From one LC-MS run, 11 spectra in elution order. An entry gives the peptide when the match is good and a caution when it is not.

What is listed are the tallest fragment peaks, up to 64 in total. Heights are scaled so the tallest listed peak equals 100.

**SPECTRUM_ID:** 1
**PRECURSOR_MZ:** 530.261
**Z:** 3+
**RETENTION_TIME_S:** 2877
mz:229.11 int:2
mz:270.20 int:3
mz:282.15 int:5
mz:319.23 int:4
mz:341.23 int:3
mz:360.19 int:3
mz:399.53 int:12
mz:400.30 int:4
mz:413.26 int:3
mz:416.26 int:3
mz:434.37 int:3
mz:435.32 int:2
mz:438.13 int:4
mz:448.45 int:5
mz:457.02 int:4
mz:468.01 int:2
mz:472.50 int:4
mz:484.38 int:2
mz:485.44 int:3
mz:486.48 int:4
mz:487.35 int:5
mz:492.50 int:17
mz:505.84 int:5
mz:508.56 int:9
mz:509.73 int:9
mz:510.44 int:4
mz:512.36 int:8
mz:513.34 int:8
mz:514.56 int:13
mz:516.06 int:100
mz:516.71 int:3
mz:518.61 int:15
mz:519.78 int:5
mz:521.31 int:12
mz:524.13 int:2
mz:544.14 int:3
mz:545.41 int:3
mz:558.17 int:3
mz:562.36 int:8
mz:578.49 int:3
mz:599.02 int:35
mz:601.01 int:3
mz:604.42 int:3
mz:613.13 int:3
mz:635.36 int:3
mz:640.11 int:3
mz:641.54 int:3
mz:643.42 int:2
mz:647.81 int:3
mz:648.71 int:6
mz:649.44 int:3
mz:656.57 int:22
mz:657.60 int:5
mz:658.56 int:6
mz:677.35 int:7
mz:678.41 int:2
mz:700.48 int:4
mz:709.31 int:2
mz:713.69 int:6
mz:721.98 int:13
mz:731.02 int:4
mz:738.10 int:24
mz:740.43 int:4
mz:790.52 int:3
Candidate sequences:
1) (carb)-AYDHRILDQSAEK, 0.85
2) anything else, 0.15
Matched intensity: 33% | Cleavages seen: 8 of 12 | Neutral mass: 1587.761 Da
Explained peaks:
434.37 → y4
562.36 → y5
677.35 → y6
790.52 → y7
599.02 → y10 2+
656.57 → y11 2+
738.10 → y12 2+
492.50 → y12 3+
514.56 → b8 2+
721.98 → b12 2+
521.31 → y9-H2O 2+
678.41 → y6 iso1

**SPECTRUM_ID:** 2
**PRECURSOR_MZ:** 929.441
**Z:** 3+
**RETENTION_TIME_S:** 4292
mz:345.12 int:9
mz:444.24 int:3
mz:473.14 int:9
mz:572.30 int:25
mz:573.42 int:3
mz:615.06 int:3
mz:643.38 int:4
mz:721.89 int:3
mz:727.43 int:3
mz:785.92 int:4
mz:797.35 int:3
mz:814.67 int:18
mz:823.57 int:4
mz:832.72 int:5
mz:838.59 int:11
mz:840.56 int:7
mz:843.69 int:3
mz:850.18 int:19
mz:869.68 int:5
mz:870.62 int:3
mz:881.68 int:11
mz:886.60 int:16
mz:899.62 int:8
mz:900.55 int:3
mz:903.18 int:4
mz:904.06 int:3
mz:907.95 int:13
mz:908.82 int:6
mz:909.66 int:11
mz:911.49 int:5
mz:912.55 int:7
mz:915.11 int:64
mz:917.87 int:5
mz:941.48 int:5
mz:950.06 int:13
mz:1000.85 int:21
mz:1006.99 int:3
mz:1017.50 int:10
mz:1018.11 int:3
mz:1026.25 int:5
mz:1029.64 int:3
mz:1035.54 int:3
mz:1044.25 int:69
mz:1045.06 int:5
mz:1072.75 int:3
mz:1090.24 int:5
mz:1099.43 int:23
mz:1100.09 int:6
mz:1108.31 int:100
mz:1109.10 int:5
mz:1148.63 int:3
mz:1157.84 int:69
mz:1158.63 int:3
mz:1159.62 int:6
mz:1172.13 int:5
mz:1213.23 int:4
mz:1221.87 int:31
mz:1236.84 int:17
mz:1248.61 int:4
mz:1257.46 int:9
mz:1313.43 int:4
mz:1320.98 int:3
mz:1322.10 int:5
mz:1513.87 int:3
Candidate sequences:
1) (carb)-TEAQVQSTAEAGQDVAKEEQAQEPAK, 0.85
2) anything else, 0.15
Matched intensity: 62% | Cleavages seen: 15 of 25 | Neutral mass: 2785.301 Da
Explained peaks:
444.24 → y4
643.38 → y6
1029.64 → y9
615.06 → y11 2+
785.92 → y14 2+
814.67 → y15 2+
850.18 → y16 2+
950.06 → y18 2+
1000.85 → y19 2+
1044.25 → y20 2+
1221.87 → y23 2+
1257.46 → y24 2+
838.59 → y24 3+
881.68 → y25 3+
345.12 → b3
473.14 → b4
1159.62 → b11
1072.75 → b20 2+
1172.13 → b22 2+
1236.84 → b23 2+
572.30 → y5 or b5
1108.31 → y21 2+ or b21 2+
1157.84 → y22 2+ or y10

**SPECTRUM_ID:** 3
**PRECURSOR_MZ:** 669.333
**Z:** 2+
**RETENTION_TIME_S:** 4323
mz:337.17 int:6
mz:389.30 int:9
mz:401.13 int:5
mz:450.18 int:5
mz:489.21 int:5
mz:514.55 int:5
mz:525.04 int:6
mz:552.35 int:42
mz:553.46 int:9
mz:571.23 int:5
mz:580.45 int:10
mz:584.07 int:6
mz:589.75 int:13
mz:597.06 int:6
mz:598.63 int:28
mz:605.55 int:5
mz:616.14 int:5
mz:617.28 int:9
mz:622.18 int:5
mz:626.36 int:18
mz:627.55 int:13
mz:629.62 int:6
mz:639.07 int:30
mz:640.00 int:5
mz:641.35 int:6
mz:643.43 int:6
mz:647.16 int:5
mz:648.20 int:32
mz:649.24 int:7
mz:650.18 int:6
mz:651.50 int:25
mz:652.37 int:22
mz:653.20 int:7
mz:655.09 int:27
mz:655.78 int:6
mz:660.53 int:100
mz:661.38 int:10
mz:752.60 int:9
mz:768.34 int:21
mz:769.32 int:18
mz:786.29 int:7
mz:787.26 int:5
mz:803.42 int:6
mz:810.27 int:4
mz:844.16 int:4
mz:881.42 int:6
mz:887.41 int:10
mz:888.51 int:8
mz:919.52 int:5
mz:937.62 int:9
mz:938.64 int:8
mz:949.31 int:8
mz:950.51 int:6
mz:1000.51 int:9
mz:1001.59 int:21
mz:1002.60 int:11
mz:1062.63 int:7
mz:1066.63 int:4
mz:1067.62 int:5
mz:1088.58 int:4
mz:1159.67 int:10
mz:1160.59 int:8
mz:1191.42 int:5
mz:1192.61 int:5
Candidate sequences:
1) (carb)-VEEGQTVYIEK, 0.85
2) anything else, 0.15
Matched intensity: 34% | Cleavages seen: 8 of 10 | Neutral mass: 1336.651 Da
Explained peaks:
389.30 → y3
552.35 → y4
651.50 → y5
752.60 → y6
937.62 → y8
1066.63 → y9
598.63 → y10 2+
401.13 → b3
1062.63 → b9
919.52 → y8-H2O
660.53 → prec-H2O 2+
553.46 → y4 iso1

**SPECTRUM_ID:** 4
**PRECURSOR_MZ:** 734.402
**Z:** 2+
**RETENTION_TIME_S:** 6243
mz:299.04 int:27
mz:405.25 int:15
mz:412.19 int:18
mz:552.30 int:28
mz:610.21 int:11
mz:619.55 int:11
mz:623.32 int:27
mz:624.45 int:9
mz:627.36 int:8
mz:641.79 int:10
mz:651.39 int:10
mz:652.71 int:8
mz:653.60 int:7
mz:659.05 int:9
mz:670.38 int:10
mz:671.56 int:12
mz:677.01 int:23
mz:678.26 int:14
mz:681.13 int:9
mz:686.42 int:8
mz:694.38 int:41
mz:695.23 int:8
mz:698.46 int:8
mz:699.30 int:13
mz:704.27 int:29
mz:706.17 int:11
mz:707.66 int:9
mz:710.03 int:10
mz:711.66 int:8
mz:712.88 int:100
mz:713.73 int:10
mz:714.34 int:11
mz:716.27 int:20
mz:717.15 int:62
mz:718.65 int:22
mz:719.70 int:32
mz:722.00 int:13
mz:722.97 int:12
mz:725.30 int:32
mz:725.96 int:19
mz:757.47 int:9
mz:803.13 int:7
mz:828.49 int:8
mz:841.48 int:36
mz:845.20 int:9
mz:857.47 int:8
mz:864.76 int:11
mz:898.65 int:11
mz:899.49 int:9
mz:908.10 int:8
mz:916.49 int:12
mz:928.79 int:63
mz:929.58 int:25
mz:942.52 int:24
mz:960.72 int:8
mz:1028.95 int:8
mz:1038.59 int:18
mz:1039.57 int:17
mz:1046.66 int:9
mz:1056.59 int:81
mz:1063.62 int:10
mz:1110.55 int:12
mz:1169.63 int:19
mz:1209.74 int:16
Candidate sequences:
1) ANLINTFAAFSK(carb)K, 0.85
2) anything else, 0.15
Matched intensity: 35% | Cleavages seen: 8 of 12 | Neutral mass: 1466.789 Da
Explained peaks:
405.25 → y3
552.30 → y4
623.32 → y5
694.38 → y6
841.48 → y7
942.52 → y8
1056.59 → y9
1169.63 → y10
299.04 → b3
412.19 → b4
627.36 → b6
916.49 → b9
1063.62 → b10
757.47 → b7-NH3
828.49 → b8-NH3
725.30 → prec-H2O 2+
624.45 → y5 iso1
695.23 → y6 iso1

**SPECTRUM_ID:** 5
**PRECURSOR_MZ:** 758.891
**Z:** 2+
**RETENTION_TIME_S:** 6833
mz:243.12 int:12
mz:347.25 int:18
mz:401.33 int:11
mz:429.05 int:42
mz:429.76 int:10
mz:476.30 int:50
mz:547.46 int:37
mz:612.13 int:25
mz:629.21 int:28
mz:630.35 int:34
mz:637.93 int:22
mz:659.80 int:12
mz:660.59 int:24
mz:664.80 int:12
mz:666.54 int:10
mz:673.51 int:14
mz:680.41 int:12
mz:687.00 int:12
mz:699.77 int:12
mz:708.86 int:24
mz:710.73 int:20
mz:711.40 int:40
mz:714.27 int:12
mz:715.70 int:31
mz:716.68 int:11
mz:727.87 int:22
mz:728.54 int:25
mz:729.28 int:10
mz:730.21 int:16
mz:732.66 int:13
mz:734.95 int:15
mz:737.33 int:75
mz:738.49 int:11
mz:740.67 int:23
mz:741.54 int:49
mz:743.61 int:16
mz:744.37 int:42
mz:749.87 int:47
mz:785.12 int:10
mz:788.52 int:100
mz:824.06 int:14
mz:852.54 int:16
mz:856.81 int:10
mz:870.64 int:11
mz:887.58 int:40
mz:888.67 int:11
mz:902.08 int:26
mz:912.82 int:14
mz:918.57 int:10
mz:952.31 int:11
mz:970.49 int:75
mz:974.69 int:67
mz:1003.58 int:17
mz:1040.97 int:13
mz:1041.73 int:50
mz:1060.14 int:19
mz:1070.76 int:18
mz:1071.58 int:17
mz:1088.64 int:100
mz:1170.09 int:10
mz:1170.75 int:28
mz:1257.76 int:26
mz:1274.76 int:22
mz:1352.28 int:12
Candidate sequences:
1) (carb)-GAAWNSVQIAESLK, 0.90
Matched intensity: 57% | Cleavages seen: 12 of 13 | Neutral mass: 1515.767 Da
Explained peaks:
347.25 → y3
476.30 → y4
547.46 → y5
660.59 → y6
788.52 → y7
887.58 → y8
974.69 → y9
1088.64 → y10
1274.76 → y11
637.93 → y11 2+
673.51 → y12 2+
708.86 → y13 2+
243.12 → b3
429.05 → b4
630.35 → b6
729.28 → b7
970.49 → b9
1041.73 → b10
1170.75 → b11
1257.76 → b12
870.64 → y8-NH3
1070.76 → y10-H2O
711.40 → b7-H2O
401.33 → a4
749.87 → prec-H2O 2+
888.67 → y8 iso1

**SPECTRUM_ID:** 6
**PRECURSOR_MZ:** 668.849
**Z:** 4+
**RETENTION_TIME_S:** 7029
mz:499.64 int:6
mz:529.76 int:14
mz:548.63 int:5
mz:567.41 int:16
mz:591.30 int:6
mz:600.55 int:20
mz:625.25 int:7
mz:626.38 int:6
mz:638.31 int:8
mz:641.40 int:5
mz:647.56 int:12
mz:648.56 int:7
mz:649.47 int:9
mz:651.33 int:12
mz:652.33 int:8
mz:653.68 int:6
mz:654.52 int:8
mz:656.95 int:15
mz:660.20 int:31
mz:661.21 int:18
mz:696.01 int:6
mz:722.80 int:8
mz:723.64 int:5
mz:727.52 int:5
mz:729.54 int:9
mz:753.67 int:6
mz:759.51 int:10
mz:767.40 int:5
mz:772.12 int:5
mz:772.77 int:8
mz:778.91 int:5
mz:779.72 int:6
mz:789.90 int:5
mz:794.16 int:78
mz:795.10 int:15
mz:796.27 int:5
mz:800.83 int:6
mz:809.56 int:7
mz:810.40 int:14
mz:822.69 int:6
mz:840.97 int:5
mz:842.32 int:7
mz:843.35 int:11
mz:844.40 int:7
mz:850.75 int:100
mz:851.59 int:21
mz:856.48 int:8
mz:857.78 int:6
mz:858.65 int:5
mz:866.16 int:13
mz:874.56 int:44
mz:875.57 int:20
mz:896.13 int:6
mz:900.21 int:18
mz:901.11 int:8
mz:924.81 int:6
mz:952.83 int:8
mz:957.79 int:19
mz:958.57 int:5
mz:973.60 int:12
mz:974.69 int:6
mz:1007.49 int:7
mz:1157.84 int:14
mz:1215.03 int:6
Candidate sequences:
1) (cam)-LRPFLLRDGGDC(cam)ELVDVDEGIVK, 0.60
2) LRPFLLRD(cam)GGDC(cam)ELVDVDEGIVK, 0.05
3) LRPFLLRDGGD(cam)C(cam)ELVDVDEGIVK, 0.05
4) anything else, 0.30
Positional isomers that this scan does not fully resolve.
Neutral mass: 2671.367 Da
Explained peaks for the leading candidate:
660.20 → y6
759.51 → y7
874.56 → y8
973.60 → y9
649.47 → b11 2+
729.54 → b12 2+
794.16 → b13 2+
529.76 → b13 3+
850.75 → b14 2+
567.41 → b14 3+
900.21 → b15 2+
600.55 → b15 3+
957.79 → b16 2+
1157.84 → b20 2+
856.48 → y8-H2O
875.57 → y8 iso1
974.69 → y9 iso1

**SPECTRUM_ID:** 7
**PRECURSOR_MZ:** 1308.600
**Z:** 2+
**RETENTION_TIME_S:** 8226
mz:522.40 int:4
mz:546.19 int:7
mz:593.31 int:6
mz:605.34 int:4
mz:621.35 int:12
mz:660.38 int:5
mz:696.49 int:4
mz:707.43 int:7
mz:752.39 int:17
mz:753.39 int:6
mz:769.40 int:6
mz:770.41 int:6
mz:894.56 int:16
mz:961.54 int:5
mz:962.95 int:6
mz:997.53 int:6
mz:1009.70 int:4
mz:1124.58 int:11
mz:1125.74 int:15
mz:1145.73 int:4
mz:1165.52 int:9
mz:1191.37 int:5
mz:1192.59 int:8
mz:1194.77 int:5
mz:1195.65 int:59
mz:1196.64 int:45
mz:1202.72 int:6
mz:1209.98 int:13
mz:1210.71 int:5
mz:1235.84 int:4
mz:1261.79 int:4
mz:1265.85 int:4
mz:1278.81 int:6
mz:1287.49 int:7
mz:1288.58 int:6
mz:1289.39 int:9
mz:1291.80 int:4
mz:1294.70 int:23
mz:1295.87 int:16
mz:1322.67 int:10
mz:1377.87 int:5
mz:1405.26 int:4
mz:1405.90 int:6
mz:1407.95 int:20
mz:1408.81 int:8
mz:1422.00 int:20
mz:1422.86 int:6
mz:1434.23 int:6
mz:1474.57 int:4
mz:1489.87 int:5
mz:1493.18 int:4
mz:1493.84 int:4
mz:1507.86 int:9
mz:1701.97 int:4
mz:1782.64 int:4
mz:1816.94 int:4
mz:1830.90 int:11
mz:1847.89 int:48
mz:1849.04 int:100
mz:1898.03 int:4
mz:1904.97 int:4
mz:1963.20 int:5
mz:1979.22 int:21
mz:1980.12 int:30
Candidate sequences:
1) (cam)-GVNFYMPEDVLVADDFSNDANVK, 0.45
2) anything else, 0.55
Neutral mass: 2615.185 Da
Explained peaks:
660.38 → y6
894.56 → y8
1009.70 → y9
1124.58 → y10
1195.65 → y11
1294.70 → y12
1407.95 → y13
1847.89 → y17
1979.22 → y18
769.40 → b6
1322.67 → b11
1422.00 → b12
1489.87 → y14-NH3
1830.90 → y17-NH3
621.35 → b5-NH3
752.39 → b6-NH3
1192.59 → b10-NH3
753.39 → b6-NH3 iso1
1196.64 → y11 iso1
1295.87 → y12 iso1
1408.81 → y13 iso1
1422.86 → b12 iso1
1980.12 → y18 iso1

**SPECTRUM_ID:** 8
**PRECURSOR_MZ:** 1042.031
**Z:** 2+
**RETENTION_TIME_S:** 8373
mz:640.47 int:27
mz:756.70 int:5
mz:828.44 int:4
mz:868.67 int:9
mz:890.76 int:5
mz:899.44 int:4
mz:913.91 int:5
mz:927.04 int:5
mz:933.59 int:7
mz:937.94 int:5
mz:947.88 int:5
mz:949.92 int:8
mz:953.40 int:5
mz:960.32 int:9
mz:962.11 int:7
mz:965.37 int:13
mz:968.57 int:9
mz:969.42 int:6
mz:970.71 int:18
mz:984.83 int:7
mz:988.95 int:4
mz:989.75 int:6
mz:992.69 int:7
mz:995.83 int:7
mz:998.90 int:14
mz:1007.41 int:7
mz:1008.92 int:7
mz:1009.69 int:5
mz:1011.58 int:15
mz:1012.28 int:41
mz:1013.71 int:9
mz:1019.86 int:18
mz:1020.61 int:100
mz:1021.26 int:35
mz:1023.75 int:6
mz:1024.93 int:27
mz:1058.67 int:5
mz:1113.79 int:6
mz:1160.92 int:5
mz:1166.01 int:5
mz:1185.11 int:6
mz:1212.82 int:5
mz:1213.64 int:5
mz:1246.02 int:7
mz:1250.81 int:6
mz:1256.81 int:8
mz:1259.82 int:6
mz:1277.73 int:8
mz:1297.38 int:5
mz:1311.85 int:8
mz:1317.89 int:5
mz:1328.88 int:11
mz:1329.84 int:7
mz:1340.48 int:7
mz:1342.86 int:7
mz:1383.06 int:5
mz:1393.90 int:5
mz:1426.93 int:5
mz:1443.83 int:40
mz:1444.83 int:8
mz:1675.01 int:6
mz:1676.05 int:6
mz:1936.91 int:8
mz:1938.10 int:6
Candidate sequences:
1) (carb)-LTFFRVYSGTLDSGSYVK, 0.35
2) anything else, 0.65
Neutral mass: 2082.047 Da
Explained peaks:
640.47 → y6
868.67 → y8
1113.79 → y11
970.71 → b7
1328.88 → b11
1443.83 → b12
1675.01 → b15
1936.91 → b17
1259.82 → y12-NH3
1311.85 → b11-NH3
1426.93 → b12-NH3
960.32 → b17-H2O 2+
1329.84 → b11 iso1
1444.83 → b12 iso1
1676.05 → b15 iso1
1938.10 → b17 iso1

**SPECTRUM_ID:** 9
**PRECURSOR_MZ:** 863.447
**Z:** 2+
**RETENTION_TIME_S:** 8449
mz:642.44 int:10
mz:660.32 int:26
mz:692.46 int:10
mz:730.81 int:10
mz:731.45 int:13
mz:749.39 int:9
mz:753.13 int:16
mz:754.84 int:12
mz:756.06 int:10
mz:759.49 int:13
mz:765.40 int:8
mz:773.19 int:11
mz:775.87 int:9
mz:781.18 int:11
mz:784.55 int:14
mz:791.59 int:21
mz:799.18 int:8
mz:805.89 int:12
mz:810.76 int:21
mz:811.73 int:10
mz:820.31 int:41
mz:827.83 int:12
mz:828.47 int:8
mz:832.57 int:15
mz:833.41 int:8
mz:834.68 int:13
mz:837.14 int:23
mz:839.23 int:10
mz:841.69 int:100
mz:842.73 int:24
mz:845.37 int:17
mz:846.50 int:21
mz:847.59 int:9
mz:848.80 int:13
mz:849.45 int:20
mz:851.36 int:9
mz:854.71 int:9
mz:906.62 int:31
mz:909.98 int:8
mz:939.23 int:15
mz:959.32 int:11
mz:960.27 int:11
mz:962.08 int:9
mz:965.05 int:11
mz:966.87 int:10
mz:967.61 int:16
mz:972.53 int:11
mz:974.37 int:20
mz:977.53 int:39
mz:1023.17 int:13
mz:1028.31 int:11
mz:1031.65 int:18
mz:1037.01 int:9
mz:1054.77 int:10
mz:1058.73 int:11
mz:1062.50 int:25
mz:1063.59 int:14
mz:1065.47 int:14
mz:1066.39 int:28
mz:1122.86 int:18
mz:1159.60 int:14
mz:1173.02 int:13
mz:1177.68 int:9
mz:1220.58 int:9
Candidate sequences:
1) (carb)-TAFGESLAFVNTQLGK, 0.40
2) anything else, 0.60
Neutral mass: 1724.879 Da
Explained peaks:
660.32 → y6
759.49 → y7
906.62 → y8
977.53 → y9
1177.68 → y11
749.39 → b7
820.31 → b8
1066.39 → b10
854.71 → prec-H2O 2+

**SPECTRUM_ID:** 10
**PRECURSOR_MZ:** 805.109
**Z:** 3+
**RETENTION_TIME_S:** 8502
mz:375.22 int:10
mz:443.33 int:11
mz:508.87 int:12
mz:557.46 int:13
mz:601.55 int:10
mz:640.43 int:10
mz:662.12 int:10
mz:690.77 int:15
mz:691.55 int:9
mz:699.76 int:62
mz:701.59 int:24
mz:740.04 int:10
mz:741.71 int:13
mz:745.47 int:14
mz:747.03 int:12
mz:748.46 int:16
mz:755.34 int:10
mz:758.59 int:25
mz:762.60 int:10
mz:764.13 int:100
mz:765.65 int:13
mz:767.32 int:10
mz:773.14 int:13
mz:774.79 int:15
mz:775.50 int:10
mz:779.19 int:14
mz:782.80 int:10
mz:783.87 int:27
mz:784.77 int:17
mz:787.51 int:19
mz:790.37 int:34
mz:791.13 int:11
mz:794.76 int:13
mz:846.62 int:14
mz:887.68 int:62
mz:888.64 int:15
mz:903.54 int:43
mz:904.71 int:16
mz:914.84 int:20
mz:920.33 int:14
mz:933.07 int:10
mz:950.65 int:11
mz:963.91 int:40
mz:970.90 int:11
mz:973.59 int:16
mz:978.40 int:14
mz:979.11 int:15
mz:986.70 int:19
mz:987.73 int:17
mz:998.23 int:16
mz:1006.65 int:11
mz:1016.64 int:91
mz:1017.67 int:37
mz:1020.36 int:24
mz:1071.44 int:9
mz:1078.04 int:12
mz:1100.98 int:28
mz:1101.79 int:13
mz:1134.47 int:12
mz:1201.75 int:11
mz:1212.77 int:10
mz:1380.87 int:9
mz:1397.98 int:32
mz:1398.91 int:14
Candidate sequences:
1) (carb)-RGVEFLTGLPVTNVEGNVIDLK, 0.70
2) anything else, 0.30
Neutral mass: 2412.305 Da
Explained peaks:
375.22 → y3
701.59 → y6
758.59 → y7
887.68 → y8
986.70 → y9
1201.75 → y11
601.55 → y11 2+
1397.98 → y13
699.76 → y13 2+
745.47 → b6
846.62 → b7
903.54 → b8
1016.64 → b9
508.87 → b9 2+
557.46 → b10 2+
1212.77 → b11
764.13 → b14 2+
963.91 → b18 2+
1020.36 → b19 2+
1078.04 → b20 2+
1134.47 → b21 2+
888.64 → y8 iso1
904.71 → b8 iso1
1017.67 → b9 iso1
1398.91 → y13 iso1

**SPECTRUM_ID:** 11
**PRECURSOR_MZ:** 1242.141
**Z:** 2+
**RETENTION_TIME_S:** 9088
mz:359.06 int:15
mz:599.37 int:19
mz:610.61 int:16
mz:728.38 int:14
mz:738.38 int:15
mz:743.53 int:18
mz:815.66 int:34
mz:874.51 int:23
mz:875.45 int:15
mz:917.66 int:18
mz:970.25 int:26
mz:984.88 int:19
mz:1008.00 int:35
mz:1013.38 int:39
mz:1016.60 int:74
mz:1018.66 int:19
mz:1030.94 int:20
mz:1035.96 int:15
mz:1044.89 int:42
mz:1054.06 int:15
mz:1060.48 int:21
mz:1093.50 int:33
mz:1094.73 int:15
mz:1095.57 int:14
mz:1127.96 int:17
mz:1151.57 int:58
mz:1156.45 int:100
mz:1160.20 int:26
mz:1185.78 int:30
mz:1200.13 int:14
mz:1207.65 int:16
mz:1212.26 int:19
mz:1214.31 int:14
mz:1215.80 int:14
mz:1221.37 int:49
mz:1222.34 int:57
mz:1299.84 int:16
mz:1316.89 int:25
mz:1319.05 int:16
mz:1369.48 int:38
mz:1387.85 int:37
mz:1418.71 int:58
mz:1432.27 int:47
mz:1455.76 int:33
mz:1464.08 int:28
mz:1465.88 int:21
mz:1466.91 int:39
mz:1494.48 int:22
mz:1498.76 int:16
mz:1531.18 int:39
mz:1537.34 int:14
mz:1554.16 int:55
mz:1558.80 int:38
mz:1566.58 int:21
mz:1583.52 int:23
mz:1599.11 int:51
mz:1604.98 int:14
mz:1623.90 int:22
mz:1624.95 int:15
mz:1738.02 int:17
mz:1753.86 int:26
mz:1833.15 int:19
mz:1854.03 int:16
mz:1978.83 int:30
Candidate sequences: unknown
Neutral mass: 2482.267 Da

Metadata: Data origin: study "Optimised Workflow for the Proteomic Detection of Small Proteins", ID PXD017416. Sample origin: Bacillus subtilis subsp. subtilis str. 168. It compares small protein enrichment on small-pore solid phase material, alternative proteases to trypsin (Lys-C, Arg-C, chymotrypsin) and a proteogenomic search database, and applies the protocol to cells grown under 14 conditions. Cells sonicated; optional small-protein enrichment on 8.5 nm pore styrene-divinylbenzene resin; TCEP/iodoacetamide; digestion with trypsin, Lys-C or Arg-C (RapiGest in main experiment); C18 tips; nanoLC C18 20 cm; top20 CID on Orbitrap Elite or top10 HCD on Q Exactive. Sample conditions: strain: 168 trp+; material: cells; extract: Lys-C digest; method: LTQ Orbitrap Elite, CID. Digest: trypsin. Fragmentation = CID. Expect fragment mass errors of up to 0.5 m/z.